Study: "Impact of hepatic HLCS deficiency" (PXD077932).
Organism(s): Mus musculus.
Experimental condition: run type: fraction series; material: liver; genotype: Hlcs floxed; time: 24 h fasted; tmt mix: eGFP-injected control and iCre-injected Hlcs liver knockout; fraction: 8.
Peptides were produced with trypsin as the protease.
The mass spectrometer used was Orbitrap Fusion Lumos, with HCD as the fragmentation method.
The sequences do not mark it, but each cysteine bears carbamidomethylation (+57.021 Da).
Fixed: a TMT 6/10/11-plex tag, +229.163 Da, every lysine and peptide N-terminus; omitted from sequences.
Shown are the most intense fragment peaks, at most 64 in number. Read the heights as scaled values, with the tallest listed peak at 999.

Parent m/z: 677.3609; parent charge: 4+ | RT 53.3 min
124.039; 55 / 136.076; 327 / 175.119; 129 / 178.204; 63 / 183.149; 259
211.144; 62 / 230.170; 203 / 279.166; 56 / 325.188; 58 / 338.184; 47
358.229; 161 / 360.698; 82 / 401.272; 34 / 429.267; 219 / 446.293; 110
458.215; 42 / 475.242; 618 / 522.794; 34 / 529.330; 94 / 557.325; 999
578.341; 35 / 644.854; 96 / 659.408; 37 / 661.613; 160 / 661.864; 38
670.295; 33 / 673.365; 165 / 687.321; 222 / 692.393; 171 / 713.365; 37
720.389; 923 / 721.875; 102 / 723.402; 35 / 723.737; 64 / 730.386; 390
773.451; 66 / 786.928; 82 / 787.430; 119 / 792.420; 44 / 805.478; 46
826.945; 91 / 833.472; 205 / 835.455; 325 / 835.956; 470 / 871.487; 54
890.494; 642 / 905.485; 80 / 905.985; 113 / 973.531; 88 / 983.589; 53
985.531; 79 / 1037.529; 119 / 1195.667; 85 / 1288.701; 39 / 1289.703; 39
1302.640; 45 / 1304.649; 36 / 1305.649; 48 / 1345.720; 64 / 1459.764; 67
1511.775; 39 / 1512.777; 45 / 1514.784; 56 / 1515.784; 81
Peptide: QAQYLGM[Oxidation]PINGPFKPDHYR
Certainty: 99%
Modified residues: oxidation on M7
Chemical formula: C118[13C]8H190N30[15N]2O32S
Monoisotopic mass: 2705.4154 Da
Error: -0.3 ppm
Backbone bonds with an ion: 17 of 18
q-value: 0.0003
Neutral mass: 2705.414 Da
Order not fixed by the main ion series: P15-D16
Ions assigned: 557.33: b3, 720.39: b4, 890.49: b6, 475.24: y3, 835.96: y12^2+i, 730.39: y10^2, 136.08: imm Y, 835.46: y12^2, 183.15: int PI-CO, 687.32: y5, 429.27: b2, 833.47: b5, 230.17: cleaved tag, 692.39: a4, 673.37: y9^2, 358.23: b1, 175.12: y1, 1037.53: b7, 787.43: y11^2+i, 721.88: y10-NH3^2, 644.85: y8^2, 529.33: a3, 826.95: y12-NH3^2, 973.53: b7-CH4SO, 786.93: y11^2, 1515.78: b12, 1459.76: y10, 1345.72: y9, 211.14: int PI, 325.19: int PIN, 338.18: y2, 805.48: a5, 458.22: y3-NH3, 1289.70: y8+i, 1288.70: y8, 659.41: int GPFK, 401.27: a2, 522.79: y6^2, 670.30: y5-NH3